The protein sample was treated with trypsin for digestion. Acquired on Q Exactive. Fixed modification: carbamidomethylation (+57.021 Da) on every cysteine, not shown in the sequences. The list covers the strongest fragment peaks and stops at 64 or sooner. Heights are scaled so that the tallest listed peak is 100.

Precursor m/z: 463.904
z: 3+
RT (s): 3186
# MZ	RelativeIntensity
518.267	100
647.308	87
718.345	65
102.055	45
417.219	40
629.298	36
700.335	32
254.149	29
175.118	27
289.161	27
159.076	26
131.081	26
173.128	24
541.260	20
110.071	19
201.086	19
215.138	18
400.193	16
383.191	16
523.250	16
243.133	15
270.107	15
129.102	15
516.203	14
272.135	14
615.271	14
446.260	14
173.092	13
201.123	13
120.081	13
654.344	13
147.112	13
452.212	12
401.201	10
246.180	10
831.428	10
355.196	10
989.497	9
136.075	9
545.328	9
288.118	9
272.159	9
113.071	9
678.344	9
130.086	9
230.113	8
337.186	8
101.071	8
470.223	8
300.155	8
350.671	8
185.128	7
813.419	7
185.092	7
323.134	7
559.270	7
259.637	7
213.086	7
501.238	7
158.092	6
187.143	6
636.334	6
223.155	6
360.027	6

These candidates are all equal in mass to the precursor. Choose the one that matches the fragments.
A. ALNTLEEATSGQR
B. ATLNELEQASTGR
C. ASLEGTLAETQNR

It's C: ASLEGTLAETQNR.

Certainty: almost certain, 99%
Annotated peaks: 101.071 is immonium Q; 102.055 is immonium E; 131.081 is a2; 158.092 is y1-NH3; 159.076 is b2; 173.092 is AE-CO internal; 173.128 is SL-CO internal; 175.118 is y1; 185.128 is LA internal; 187.143 is TL-CO internal; 201.086 is AE internal; 201.123 is SL internal; 215.138 is TL internal; 230.113 is TQ internal; 243.133 is LE internal; 254.149 is b3-H2O; 259.637 is y4++; 270.107 is EGT-H2O internal; 272.135 is y2-NH3; 272.159 is b3; 288.118 is EGT internal; 289.161 is y2; 300.155 is LEG internal; 350.671 is y6-H2O++; 383.191 is b4-H2O; 400.193 is y3-NH3; 401.201 is b4; 417.219 is y3; 501.238 is y4-NH3; 518.267 is y4; 541.260 is b6-H2O; 559.270 is b6; 629.298 is y5-H2O; 647.308 is y5; 654.344 is b7-H2O; 700.335 is y6-H2O; 718.345 is y6; 813.419 is y7-H2O; 831.428 is y7; 989.497 is y9